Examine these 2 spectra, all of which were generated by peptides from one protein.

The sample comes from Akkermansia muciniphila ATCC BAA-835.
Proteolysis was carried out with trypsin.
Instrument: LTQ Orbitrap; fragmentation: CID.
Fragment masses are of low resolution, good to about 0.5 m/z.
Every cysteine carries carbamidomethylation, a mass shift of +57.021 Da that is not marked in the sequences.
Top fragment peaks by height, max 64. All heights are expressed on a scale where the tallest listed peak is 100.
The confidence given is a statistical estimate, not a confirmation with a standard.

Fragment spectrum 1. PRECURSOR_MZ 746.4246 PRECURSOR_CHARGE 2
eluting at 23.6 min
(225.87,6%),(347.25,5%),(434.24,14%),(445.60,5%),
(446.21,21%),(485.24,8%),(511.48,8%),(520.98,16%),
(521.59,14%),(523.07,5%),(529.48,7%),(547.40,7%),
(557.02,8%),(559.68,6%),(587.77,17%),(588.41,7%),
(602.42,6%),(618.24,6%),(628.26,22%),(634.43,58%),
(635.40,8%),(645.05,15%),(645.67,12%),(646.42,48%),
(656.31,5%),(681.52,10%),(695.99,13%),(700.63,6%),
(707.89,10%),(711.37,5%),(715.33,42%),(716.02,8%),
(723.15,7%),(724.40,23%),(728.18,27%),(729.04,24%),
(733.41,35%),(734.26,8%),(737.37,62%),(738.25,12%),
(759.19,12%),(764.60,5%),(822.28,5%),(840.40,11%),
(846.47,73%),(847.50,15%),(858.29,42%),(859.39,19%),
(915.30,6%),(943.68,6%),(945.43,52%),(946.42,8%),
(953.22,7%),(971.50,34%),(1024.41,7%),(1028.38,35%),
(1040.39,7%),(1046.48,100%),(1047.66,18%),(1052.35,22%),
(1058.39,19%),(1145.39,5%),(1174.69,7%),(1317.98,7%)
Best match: TTDKTVLVLSSATR (confident, 99%)
Assignments: y3 (347.25) | y4 (434.24) | y6 (634.43) | y7 (733.41) | y8 (846.47) | y9 (945.43) | y10 (1046.48) | y11 (1174.69) | y11 2+ (587.77) | y12 2+ (645.67) | y13 2+ (695.99) | b4 (446.21) | b5 (547.40) | b6 (646.42) | b7 (759.19) | b8 (858.29) | b9 (971.50) | b10 (1058.39) | b6-H2O (628.26) | b8-H2O (840.40) | b10-H2O (1040.39) | a6 (618.24) | a9 (943.68) | y5 or b10-H2O 2+ (520.98) | prec-H2O 2+ (737.37) | y6 isotope (635.40) | y7 isotope (734.26) | y8 isotope (847.50) | b8 isotope (859.39) | y9 isotope (946.42) | y10 isotope (1047.66)

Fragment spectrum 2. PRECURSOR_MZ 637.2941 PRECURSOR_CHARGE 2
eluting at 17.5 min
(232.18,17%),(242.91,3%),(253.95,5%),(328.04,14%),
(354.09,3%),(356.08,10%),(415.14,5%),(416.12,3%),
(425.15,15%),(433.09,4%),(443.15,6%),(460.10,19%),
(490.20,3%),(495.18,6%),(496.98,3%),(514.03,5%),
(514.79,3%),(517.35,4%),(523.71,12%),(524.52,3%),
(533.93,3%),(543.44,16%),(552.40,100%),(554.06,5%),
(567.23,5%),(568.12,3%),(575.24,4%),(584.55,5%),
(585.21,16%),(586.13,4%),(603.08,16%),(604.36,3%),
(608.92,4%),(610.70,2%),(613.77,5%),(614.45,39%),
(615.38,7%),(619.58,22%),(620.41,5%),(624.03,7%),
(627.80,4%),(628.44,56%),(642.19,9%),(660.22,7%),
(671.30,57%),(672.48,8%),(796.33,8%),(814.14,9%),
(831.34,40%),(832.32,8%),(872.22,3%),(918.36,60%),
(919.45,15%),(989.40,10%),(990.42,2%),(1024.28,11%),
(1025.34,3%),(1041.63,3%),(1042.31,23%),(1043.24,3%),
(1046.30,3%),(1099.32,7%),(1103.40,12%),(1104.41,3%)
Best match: GLGGASCGPGPMGR (confident, 99%)
Assignments: y2 (232.18) | y4 (460.10) | y5 (517.35) | y6 (614.45) | y7 (671.30) | y8 (831.34) | y9 (918.36) | y10 (989.40) | y10 2+ (495.18) | y11 (1046.30) | y11 2+ (523.71) | y12 (1103.40) | y12 2+ (552.40) | y13 2+ (608.92) | b5 (356.08) | b7 (603.08) | b8 (660.22) | b12 (1042.31) | b13 (1099.32) | y12-H2O 2+ (543.44) | b6-H2O (425.15) | b7-H2O (585.21) | b8-H2O (642.19) | b10-H2O (796.33) | b12-H2O (1024.28) | a5 (328.04) | a6 (415.14) | a7 (575.24) | b10 or y8-NH3 (814.14) | prec-H2O 2+ (628.44) | b7-H2O isotope (586.13) | y6 isotope (615.38) | y7 isotope (672.48) | y8 isotope (832.32) | y9 isotope (919.45) | y10 isotope (990.42) | b12-H2O isotope (1025.34) | b12 isotope (1043.24) | y12 isotope (1104.41)

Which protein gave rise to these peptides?
beta-galactosidase (Amuc_0824, B2UQC2).

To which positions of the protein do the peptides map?
TTDKTVLVLSSATR (1055-1068), GLGGASCGPGPMGR (1069-1082).

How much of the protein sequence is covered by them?
28 of its 1264 residues (2%).